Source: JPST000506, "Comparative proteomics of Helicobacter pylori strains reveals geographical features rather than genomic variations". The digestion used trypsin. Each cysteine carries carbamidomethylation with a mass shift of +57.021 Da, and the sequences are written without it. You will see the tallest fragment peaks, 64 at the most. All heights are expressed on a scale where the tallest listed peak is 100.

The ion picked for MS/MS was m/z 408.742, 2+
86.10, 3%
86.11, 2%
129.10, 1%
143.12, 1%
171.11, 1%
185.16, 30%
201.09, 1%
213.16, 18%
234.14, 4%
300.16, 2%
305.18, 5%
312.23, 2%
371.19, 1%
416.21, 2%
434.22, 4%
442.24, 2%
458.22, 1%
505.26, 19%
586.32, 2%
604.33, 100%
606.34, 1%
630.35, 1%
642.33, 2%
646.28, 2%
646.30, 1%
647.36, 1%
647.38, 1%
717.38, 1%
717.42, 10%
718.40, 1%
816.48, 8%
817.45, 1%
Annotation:
mz,ion
234.14,y2
305.18,y3
434.22,y4
505.26,y5
604.33,y6
717.42,y7
213.16,b2
312.23,b3
129.10,y1-H2O
416.21,y4-H2O
586.32,y6-H2O
185.16,a2
816.48,parent
201.09,AE internal
300.16,VAE internal
371.19,VAEA internal
86.10,L/I immonium
Candidate: VIVAEASK (prob. 99%)
Theoretical neutral mass: 815.4753 Da
Backbone bonds with an ion: 6 of 7
Order taken from the database: S7-K8